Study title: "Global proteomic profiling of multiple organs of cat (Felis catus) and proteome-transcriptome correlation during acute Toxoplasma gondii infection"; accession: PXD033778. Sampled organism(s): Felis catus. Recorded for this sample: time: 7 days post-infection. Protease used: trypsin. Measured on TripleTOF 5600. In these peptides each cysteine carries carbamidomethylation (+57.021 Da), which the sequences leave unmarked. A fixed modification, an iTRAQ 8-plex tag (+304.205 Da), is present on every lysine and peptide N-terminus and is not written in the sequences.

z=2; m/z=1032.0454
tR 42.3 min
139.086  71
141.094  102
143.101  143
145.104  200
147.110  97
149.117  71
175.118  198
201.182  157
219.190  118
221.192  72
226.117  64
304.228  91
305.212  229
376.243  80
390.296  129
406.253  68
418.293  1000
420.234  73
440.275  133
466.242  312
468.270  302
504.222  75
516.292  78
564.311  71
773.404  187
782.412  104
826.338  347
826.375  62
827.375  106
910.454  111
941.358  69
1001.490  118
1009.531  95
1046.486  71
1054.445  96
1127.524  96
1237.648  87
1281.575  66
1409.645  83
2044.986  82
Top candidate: LPQFVQSADLEVQER [about even, 60%]
Fragment matches: 175.118 is y_1, 305.212 is whole tag, 390.296 is a_1, 418.293 is b_1, 773.404 is y_6